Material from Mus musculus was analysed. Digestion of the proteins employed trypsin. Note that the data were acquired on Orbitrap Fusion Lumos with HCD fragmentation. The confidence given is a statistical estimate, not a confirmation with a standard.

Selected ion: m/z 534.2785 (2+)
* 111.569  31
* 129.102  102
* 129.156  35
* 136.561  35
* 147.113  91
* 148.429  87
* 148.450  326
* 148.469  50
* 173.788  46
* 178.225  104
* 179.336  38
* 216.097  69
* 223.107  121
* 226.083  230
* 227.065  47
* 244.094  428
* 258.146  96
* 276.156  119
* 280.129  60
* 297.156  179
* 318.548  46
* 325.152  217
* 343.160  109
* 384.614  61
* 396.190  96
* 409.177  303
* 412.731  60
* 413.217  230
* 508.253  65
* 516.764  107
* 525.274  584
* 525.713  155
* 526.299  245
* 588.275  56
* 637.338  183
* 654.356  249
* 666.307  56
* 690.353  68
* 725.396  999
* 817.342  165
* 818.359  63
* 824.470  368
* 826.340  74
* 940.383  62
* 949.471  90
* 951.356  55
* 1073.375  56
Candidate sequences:
1. ENVAQLHEK - high, 99%
Monoisotopic mass: 1066.5407 Da
Cleavages seen: 7 of 8
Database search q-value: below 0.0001
Order not shown by the fragments: E1-N2
Interpreted peaks: y1-18 (129.102), y1 (147.113), a2 (216.097), b2-18 (226.083), b2-17 (227.065), b2 (244.094), y2-18 (258.146), y2 (276.156), b3-18 (325.152), b3 (343.160), b4-18 (396.190), y7(2+) (412.731), y3 (413.217), internal-QLHE (508.253), p-18(2+) (525.274), y4 (526.299), b6-18 (637.338), y5 (654.356), y6 (725.396), y7 (824.470)